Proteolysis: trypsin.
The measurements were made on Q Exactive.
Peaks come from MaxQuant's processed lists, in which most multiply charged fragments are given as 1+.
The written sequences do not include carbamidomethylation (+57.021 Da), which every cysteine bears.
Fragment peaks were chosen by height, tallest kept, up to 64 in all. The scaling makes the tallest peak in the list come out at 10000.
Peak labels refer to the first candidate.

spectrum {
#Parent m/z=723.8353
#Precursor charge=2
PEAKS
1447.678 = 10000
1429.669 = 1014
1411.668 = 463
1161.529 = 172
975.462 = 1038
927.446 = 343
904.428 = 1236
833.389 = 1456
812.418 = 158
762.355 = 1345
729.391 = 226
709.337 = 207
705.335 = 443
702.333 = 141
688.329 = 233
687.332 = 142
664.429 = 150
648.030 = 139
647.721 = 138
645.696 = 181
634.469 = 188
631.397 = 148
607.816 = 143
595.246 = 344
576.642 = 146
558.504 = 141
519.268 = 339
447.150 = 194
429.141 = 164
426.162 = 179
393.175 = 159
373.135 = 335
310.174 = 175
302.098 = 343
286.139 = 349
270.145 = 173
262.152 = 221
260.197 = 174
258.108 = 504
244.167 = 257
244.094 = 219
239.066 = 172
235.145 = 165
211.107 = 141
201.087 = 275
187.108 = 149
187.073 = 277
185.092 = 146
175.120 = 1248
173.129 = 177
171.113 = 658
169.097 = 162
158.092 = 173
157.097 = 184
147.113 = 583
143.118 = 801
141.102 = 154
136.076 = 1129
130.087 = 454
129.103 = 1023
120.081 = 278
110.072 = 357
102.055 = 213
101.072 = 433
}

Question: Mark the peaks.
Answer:
y1+ +R	175.12
y2+ +S	262.15
y4+ +WA	519.27
y6+ +GE	705.34
y7+ +G	762.36
y8+ +A	833.39
y9+ +A	904.43
y10+ +A	975.46
y12+ +GE	1161.53
b2+ +VA	171.11
b3+ +D	286.14
y1-NH3+	158.09
a2+	143.12
internal ADG	244.09
internal GEA	258.11
internal DGE	302.10
internal ADGE	373.14
imm E	102.06

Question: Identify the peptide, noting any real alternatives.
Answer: VADGEAAAGGEWASR, confident, 99%